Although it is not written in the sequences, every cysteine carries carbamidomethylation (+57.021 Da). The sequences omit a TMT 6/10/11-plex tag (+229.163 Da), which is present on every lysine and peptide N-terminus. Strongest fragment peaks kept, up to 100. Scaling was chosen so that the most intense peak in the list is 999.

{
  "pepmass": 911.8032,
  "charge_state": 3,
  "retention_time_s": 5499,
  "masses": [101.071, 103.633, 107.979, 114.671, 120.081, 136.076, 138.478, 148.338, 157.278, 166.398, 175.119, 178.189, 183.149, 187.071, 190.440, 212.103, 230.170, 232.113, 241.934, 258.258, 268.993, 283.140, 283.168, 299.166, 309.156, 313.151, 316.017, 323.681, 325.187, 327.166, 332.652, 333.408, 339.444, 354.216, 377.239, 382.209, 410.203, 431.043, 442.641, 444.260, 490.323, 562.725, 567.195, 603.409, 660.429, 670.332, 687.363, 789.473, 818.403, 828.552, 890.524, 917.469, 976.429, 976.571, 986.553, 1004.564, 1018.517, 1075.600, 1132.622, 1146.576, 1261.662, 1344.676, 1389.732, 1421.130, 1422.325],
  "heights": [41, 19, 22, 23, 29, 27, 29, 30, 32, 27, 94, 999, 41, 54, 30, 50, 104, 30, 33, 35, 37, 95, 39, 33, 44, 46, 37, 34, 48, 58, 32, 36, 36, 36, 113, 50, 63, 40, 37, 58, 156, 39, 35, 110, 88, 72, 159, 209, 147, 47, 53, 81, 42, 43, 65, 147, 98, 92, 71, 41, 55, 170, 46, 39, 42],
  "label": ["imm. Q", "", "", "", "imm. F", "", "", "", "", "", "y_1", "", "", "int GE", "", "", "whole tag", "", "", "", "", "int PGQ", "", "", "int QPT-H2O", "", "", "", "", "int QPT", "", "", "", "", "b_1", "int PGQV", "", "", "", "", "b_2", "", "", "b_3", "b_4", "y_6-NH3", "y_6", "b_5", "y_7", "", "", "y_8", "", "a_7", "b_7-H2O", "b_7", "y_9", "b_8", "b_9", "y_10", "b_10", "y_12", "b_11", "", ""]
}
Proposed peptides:
  FIIGESQAGEQPTQTVMPGQVMR | 0.99
Monoisotopic mass: 2732.3829 Da; Mass error: +1.8 ppm; Intensity explained: 52%; Cleavages seen: 16 of 22; Protein match: Gephyrin (GPHN, Q9NQX3); Protein positions: 388-410; Measured neutral mass: 2732.388 Da; Residues the ladder does not order: S6-Q7, P12-T13, P18-M22

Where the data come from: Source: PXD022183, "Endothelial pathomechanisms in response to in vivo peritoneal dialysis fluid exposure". Organism: Homo sapiens. The enzyme used for digestion was trypsin. MS instrument: Q Exactive | fragmentation: HCD.